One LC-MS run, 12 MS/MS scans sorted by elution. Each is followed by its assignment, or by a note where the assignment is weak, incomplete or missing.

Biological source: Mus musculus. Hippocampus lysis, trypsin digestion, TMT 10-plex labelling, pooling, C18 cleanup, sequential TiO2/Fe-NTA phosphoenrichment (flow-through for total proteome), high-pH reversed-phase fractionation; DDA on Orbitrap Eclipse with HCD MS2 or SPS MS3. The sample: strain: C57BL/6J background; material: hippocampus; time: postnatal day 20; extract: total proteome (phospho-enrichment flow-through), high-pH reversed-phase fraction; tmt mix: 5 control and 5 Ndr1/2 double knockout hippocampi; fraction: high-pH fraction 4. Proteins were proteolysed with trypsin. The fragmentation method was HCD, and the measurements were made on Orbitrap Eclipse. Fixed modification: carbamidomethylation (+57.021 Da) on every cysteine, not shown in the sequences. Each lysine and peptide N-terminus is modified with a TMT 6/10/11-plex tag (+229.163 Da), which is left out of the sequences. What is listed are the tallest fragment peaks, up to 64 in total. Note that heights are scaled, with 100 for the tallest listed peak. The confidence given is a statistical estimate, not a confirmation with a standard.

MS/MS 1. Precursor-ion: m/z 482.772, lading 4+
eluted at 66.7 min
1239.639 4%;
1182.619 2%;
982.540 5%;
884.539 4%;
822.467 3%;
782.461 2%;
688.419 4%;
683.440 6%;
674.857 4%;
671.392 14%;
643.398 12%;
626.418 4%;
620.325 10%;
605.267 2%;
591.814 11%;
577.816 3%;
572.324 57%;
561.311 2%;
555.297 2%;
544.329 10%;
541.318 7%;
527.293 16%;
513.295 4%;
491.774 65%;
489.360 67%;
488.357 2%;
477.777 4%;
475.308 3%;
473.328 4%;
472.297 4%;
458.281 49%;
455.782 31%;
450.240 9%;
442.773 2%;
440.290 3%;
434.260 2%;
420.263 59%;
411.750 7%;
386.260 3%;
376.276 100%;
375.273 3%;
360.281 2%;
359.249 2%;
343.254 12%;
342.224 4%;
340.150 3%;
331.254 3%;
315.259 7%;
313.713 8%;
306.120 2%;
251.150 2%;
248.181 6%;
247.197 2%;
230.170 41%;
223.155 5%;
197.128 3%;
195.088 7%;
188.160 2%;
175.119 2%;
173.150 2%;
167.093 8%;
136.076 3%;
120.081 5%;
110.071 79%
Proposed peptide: LN(deam)NVMLNSEGHIK
How sure: 98%
Close rivals: -
What each peak is: 376.28 y1; 110.07 imm H; 489.36 y2; 572.32 b3; 458.28 b2; 230.17 cleaved tag; 671.39 b4; 343.25 b1; 643.40 a4; 544.33 a3; 167.09 internal-GH-CO; 313.71 y3^2+; 195.09 internal-GH; 315.26 a1; 683.44 y4; 223.16 internal-HI-CO; 626.42 y3; 342.22 y4^2+; 359.25 y1-NH3; 555.30 b3-NH3; 251.15 internal-HI

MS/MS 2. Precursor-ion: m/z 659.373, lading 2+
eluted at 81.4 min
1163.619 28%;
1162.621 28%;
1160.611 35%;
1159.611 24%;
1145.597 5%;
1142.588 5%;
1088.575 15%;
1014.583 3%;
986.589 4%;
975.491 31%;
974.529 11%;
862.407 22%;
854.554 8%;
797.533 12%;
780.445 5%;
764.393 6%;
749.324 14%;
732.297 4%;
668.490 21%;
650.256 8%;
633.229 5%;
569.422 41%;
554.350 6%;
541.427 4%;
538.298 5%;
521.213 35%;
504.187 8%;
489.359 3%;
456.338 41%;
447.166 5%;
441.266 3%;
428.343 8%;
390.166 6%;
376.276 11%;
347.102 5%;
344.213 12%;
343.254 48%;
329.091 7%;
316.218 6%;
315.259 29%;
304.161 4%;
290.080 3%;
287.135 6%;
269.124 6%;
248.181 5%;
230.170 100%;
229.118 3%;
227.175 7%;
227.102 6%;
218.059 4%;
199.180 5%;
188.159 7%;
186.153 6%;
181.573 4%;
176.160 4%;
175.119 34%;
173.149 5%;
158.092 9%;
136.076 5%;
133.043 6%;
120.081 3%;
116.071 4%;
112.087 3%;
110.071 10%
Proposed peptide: LIIVEGCQ(deam)R
How sure: 99%
Close rivals: -
What each peak is: 230.17 cleaved tag; 343.25 b1; 569.42 b3; 456.34 b2; 521.21 y4; 175.12 y1; 975.49 y8; 315.26 a1; 862.41 y7; 668.49 b4; 749.32 y6; 797.53 b5; 158.09 y1-NH3; 854.55 b6; 504.19 y4-NH3; 428.34 a2; 650.26 y5; 227.18 internal-II; 329.09 internal-EGC-H2O; 287.14 y2-NH3; 133.04 imm C(cam); 447.17 y3-NH3; 347.10 internal-EGC; 199.18 internal-II-CO; 633.23 y5-NH3; 304.16 y2; 218.06 internal-GC; 541.43 a3; 732.30 y6-NH3; 986.59 a7; 229.12 internal-VE; 112.09 imm R-NH3; 290.08 internal-CQ(deam); 1014.58 b7

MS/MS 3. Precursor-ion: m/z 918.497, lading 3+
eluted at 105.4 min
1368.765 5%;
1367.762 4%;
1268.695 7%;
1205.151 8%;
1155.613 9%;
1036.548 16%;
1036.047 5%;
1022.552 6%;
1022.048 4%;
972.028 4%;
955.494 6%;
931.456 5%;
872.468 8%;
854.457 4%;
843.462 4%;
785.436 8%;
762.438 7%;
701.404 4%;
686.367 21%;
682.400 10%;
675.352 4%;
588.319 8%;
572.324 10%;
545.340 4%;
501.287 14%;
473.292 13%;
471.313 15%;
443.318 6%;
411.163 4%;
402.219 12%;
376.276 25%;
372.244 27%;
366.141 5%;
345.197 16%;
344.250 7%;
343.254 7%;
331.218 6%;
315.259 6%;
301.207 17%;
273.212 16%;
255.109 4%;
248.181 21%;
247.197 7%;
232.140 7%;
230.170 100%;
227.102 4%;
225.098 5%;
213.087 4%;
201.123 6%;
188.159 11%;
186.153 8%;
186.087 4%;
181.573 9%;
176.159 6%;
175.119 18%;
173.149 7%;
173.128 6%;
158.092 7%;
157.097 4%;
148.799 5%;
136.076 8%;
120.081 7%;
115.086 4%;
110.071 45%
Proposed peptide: DGVANVSIEDRVISLSGEHSIIGR selected as M+1
How sure: 99%
Close rivals: -
What each peak is: 230.17 cleaved tag; 110.07 imm H; 686.37 b5; 175.12 y1; 345.20 b1; 1036.55 b18^2+ 13C; 501.29 b3; 473.29 a3; 402.22 b2; 572.32 b4; 682.40 y6; 1155.61 y11; 872.47 b7; 785.44 b6; 158.09 y1-NH3; 762.44 y14^2+; 232.14 y2; 1268.70 y12; 955.49 y9; 1036.05 b18^2+; 1368.77 y13 13C; 545.34 y5; 854.46 b7-H2O; 411.16 internal-SGEH; 1367.76 y13

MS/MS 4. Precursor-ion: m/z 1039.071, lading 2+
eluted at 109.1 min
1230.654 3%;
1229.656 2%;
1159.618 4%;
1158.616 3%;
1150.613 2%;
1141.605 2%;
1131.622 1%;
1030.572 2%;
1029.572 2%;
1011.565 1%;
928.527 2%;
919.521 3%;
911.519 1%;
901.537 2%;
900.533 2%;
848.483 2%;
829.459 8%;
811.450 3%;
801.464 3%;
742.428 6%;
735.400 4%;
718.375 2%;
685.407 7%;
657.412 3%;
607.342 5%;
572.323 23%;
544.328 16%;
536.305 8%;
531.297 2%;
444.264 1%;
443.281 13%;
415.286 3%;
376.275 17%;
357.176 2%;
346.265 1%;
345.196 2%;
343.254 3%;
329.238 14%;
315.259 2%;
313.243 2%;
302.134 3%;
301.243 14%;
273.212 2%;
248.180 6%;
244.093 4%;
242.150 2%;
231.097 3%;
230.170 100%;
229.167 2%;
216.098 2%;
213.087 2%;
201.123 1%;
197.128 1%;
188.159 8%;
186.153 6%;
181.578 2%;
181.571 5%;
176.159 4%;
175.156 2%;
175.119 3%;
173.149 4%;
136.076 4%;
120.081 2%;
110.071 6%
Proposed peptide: VNQ(deam)IGSVTEAIQACK
How sure: 65%
Close rivals: VN(deam)QIGSVTEAIQACK (confidence 30%)
Localization is not certain.
What each peak is for the leading candidate: 230.17 cleaved tag; 572.32 b3; 376.28 y1; 544.33 a3; 301.24 a1; 329.24 b1; 443.28 b2; 536.31 y2; 829.46 b6; 685.41 b4; 742.43 b5; 607.34 y3; 735.40 y4; 1159.62 b9 13C; 244.09 internal-NQ(deam); 811.45 b6-H2O; 1158.62 b9; 1230.65 b10 13C; 657.41 a4; 801.46 a6; 302.13 internal-TEA; 919.52 y6; 415.29 a2; 231.10 internal-TE; 1229.66 b10; 718.38 y4-NH3; 928.53 b7; 848.48 y5; 213.09 internal-TE-H2O; 1030.57 b8 13C; 1029.57 b8; 901.54 a7 13C; 900.53 a7; 216.10 internal-NQ(deam)-CO; 357.18 internal-NQ(deam)I; 242.15 internal-IQ; 201.12 internal-VT; 1011.57 b8-H2O

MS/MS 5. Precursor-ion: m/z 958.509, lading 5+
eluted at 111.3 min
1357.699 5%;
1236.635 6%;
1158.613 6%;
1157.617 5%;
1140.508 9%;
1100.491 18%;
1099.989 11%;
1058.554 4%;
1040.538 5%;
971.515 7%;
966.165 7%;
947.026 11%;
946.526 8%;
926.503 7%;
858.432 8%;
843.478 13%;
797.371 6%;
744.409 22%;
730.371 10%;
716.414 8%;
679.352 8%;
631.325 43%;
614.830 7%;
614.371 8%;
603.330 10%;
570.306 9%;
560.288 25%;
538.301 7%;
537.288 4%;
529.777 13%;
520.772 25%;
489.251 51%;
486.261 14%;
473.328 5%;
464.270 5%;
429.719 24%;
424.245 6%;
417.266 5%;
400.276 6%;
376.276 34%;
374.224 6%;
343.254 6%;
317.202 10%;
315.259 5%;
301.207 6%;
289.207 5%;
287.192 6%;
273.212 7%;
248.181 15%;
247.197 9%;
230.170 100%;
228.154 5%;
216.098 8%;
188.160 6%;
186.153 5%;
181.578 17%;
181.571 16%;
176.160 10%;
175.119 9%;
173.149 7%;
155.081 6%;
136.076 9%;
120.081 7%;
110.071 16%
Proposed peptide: GSYMEVEDNRSQVETEDLILKPGVVHVIDIDRGEEK selected as M+2
How sure: 85%
Close rivals: -
What each peak is: 230.17 cleaved tag; 376.28 y1; 1100.49 b17^2+ 13C; 110.07 imm H; 947.03 y15^2+ 13C; 1099.99 b17^2+; 1140.51 b8; 136.08 imm Y; 946.53 y15^2+; 538.30 y7^2+; 424.25 y5^2+; 797.37 b5; 287.19 b1; 374.22 b2; 537.29 b3

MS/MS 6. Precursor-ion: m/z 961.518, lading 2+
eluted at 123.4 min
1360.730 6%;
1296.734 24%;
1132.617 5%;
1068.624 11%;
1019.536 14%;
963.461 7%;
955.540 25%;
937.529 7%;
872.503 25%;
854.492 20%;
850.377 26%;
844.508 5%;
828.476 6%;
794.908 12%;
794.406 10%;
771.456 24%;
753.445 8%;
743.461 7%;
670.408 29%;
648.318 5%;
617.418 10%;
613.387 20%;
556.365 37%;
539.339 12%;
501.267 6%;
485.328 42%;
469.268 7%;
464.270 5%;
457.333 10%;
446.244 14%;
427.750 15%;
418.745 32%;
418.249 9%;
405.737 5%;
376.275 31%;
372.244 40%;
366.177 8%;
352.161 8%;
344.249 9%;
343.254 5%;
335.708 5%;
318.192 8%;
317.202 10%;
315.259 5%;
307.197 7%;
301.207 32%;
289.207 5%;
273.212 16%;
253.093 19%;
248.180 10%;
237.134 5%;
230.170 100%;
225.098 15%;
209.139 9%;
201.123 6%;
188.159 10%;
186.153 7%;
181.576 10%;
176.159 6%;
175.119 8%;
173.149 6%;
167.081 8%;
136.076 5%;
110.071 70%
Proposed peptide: SEW(ox)SDLLNDLQK
How sure: 40%
Close rivals: -
What each peak is: 230.17 cleaved tag; 376.28 y1; 850.38 b5; 446.24 b2; 794.91 y11-NH3^2+; 317.20 b1; 794.41 y11-H2O^2+; 617.42 y3; 418.25 a2; 963.46 b6; 828.48 y5-H2O; 648.32 b3; 289.21 a1

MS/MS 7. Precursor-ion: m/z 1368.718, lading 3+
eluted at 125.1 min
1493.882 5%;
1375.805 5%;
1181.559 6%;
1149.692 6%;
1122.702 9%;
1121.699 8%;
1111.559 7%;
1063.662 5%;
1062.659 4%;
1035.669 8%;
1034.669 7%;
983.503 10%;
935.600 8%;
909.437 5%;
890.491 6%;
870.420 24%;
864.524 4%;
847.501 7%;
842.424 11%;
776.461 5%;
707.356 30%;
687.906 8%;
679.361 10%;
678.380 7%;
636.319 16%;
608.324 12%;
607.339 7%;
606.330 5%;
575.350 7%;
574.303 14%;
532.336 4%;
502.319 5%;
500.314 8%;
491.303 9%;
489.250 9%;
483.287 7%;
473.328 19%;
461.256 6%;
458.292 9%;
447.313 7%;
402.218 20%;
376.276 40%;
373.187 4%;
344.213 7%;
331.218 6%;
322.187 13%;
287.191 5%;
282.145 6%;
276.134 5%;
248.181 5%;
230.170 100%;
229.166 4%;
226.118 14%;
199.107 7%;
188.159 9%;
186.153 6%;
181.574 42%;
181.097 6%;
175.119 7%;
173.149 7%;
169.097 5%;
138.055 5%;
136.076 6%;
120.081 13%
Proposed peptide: NRPPVAVVSPQFQEISLPTTSTIIDGSQSTDDDK selected as M+3
How sure: 85%
Close rivals: -
What each peak is: 230.17 cleaved tag; 376.28 y1; 120.08 imm F; 1122.70 a9 13C; 491.30 y2; 687.91 b11^2+; 1035.67 a8 13C; 1121.70 a9; 500.31 b2; 607.34 y3 13C; 1034.67 a8; 847.50 b6-NH3; 483.29 b2-NH3; 344.21 b1; 575.35 b9^2+; 1149.69 b9; 1063.66 b8 13C; 909.44 y6; 776.46 b5-NH3; 606.33 y3; 1062.66 b8; 864.52 b6; 373.19 internal-PQF

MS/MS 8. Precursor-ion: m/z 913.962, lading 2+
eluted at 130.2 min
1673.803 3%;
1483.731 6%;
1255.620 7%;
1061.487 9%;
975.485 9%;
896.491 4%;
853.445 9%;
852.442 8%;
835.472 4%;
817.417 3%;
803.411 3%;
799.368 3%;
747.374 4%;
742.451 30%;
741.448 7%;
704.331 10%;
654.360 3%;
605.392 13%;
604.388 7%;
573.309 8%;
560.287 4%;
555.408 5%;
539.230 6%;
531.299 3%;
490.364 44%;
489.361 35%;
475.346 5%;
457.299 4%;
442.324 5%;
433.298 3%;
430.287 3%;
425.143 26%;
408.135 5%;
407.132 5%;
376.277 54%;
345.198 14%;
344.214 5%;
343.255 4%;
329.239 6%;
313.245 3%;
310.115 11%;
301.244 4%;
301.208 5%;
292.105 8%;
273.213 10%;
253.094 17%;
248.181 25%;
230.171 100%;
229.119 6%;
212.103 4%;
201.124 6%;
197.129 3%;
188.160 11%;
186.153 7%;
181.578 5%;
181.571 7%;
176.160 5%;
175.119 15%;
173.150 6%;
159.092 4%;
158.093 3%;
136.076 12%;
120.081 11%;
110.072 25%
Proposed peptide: DLN(deam)SSIDLQSFMAR
How sure: 50%
Close rivals: -
What each peak is: 230.17 cleaved tag; 175.12 y1; 345.20 b1; 120.08 imm F; 975.49 b7; 573.31 b3; 852.44 y7; 747.37 b5; 158.09 y1-NH3; 430.29 a2

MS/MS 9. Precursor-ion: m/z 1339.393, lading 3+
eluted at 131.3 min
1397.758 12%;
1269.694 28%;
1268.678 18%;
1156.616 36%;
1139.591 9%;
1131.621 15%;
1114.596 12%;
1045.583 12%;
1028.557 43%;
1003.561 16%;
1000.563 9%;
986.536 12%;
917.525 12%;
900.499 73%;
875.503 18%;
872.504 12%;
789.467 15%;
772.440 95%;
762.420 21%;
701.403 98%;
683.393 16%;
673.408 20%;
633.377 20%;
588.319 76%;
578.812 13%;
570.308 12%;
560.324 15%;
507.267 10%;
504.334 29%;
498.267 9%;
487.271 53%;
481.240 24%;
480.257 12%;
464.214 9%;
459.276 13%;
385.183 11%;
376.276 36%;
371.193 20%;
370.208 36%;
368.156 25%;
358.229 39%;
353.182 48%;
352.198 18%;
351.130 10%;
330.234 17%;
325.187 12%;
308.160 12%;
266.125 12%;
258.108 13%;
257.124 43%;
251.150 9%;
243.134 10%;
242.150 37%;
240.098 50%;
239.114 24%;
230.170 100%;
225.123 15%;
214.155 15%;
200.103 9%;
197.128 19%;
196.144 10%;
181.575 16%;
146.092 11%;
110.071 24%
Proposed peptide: QETLAQQQLQLEQIQQLQQQLHQQLEEQK selected as M+1
How sure: 98%
Close rivals: -
What each peak is: 230.17 cleaved tag; 701.40 b4; 772.44 b5; 588.32 b3; 900.50 b6; 487.27 b2; 240.10 internal-EQ-H2O; 353.18 internal-QLE-H2O; 257.12 internal-QQ; 1028.56 b7; 358.23 b1; 242.15 internal-QL; 370.21 internal-QQL; 376.28 y1; 1156.62 b8; 504.33 y2; 1269.69 b9; 110.07 imm H; 762.42 y4; 633.38 y3; 371.19 internal-QLE; 673.41 a4; 1268.68 y8; 875.50 y5; 330.23 a1; 683.39 b4-H2O; 1003.56 y6; 225.12 internal-LE-H2O; 1131.62 y7; 214.16 internal-QL-CO; 560.32 a3; 459.28 a2; 258.11 internal-EQ; 266.13 internal-HQ; 570.31 b3-H2O; 1397.76 b10; 872.50 a6; 1114.60 y7-NH3; 986.54 y6-NH3; 385.18 internal-QQQ; 507.27 internal-QQLH; 243.13 internal-LE; 498.27 internal-QQQL; 1000.56 a7; 200.10 internal-AQ; 251.15 internal-LH; 1139.59 b8-NH3

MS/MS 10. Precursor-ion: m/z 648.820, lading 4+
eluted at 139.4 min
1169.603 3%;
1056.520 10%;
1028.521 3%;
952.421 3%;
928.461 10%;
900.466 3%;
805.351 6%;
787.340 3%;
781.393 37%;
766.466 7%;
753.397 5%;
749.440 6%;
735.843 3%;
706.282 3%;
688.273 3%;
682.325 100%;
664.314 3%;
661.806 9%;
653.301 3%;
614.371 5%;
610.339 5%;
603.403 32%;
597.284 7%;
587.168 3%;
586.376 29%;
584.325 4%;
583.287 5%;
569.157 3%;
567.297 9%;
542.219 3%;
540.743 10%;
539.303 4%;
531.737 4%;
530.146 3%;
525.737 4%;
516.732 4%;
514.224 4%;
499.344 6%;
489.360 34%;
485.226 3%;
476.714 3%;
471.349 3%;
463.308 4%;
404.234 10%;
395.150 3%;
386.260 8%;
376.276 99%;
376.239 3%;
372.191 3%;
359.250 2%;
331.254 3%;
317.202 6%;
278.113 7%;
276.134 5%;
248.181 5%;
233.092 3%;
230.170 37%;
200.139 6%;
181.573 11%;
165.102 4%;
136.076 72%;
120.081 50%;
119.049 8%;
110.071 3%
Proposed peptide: none found

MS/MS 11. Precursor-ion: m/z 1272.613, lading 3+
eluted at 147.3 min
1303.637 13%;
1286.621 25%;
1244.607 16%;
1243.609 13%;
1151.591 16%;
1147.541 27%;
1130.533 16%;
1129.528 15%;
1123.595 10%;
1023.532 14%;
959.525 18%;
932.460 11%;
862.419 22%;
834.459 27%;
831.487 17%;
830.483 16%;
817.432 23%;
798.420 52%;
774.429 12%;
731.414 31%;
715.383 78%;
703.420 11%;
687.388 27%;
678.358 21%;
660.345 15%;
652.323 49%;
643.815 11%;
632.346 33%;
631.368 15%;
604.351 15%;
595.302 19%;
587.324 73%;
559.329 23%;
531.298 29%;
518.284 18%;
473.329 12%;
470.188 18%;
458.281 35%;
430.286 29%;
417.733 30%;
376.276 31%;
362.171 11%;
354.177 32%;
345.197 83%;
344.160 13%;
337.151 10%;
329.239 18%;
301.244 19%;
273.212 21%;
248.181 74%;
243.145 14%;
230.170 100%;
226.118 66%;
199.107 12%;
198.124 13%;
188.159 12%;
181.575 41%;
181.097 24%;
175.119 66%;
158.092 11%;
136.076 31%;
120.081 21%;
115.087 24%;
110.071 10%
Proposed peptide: DIEQM(ox)PQQPTYVQALFDFDPQEDGELGFRR selected as M+1
How sure: 90%
Close rivals: -
What each peak is: 230.17 cleaved tag; 345.20 b1; 715.38 b4; 587.32 b3; 226.12 internal-PQ; 175.12 y1; 798.42 b5-CH4SO; 652.32 y11^2+; 458.28 b2; 354.18 internal-PQQ; 136.08 imm Y; 417.73 y7^2+; 430.29 a2; 687.39 a4; 834.46 y7; 1286.62 y11-NH3; 181.10 internal-PT-H2O; 817.43 y7-NH3; 559.33 a3; 862.42 b5; 120.08 imm F; 470.19 internal-DPQE; 518.28 y4-NH3; 1151.59 b8-CH4SO; 631.37 y5-NH3; 1023.53 b7-CH4SO; 198.12 internal-PQ-CO; 344.16 internal-PTY-H2O; 1303.64 y11; 199.11 internal-PT; 158.09 y1-NH3; 643.82 y11-NH3^2+; 362.17 internal-PTY; 932.46 y8-NH3

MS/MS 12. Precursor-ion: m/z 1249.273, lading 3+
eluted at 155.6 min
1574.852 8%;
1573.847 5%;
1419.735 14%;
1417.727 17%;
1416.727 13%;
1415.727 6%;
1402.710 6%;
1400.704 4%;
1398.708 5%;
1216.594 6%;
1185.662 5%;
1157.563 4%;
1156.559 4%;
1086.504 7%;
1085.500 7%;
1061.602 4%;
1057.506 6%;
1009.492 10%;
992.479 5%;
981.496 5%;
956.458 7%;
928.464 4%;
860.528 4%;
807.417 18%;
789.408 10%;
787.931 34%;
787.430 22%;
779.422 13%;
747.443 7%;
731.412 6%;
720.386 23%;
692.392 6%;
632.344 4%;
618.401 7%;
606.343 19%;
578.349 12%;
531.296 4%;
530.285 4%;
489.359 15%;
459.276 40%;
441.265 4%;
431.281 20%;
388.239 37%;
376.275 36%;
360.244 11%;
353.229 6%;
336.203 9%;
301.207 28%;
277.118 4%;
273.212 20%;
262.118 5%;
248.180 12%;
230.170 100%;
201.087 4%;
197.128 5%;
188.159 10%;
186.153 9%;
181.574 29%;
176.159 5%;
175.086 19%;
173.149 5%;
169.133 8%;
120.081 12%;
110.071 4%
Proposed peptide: ASAFNSW(ox)FENAEEDLTDPVRCNSLEEIK
How sure: 90%
Close rivals: -
What each peak is: 230.17 cleaved tag; 459.28 b3; 388.24 b2; 376.28 y1; 787.93 y11^2+ 13C; 301.21 b1; 720.39 b5; 787.43 y11^2+; 273.21 a1; 431.28 a3; 606.34 b4; 807.42 b6; 489.36 y2; 779.42 a6; 578.35 a4; 120.08 imm F; 360.24 a2; 789.41 b6-H2O; 1009.49 b7; 169.13 internal-PV-CO; 1574.85 y11 13C; 618.40 y3; 747.44 y4; 353.23 internal-PVR; 692.39 a5; 262.12 internal-FN; 1573.85 y11; 981.50 a7; 197.13 internal-PV; 201.09 internal-AE; 441.27 b3-H2O; 277.12 internal-FE; 1157.56 b8 13C; 1156.56 b8; 1061.60 y7; 860.53 y5